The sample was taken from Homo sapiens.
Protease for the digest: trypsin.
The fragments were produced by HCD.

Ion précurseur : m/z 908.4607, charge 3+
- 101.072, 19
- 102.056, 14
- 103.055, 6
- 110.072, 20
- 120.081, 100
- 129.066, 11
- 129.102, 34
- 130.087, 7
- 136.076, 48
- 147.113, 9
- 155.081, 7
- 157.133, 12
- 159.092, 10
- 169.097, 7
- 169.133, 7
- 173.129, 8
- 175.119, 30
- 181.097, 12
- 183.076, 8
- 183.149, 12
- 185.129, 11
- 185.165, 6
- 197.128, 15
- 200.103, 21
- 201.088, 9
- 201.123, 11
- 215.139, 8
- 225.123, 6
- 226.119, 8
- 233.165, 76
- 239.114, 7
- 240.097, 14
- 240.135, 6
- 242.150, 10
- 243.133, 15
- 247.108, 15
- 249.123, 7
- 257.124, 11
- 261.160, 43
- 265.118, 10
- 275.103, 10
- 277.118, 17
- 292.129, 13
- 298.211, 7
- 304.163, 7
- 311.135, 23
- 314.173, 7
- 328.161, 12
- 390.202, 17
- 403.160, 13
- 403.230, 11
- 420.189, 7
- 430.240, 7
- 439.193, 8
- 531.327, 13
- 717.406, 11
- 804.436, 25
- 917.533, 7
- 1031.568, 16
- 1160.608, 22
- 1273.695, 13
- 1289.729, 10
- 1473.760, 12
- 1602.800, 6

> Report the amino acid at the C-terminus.
Arginine [R].

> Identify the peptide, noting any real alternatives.
- LFEYQQAQLEAEIENLSWKVER - 0.99

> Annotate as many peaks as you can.
imm. Q at 101.072, imm. E at 102.056, imm. F at 120.081, imm. Y at 136.076, imm. W at 159.092, internal LS-CO at 173.129, y1 at 175.119, internal EA-H2O at 183.076, internal QA at 200.103, internal EA at 201.088, internal LS at 201.123, internal LE-CO at 215.139, internal LE-H2O at 225.123, a2 at 233.165, internal QL at 242.150, internal LE at 243.133, internal FE-CO at 249.123, internal QQ at 257.124, b2 at 261.160, internal FE at 277.118, internal YQ at 292.129, y2 at 304.163, internal LEA at 314.173, internal QQA at 328.161, b3 at 390.202, y3 at 403.230, internal YQQ at 420.189, y4 at 531.327, y5 at 717.406, y6 at 804.436, y7 at 917.533, y8 at 1031.568, y9 at 1160.608, y10 at 1273.695, y12 at 1473.760, y13 at 1602.800

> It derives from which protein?
E3 ubiquitin-protein ligase ARIH2 (ARIH2, O95376), residues 442 to 463.

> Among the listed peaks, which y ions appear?
y1, y2, y3, y4, y5, y6, y7, y8, y9, y10, y12 and y13.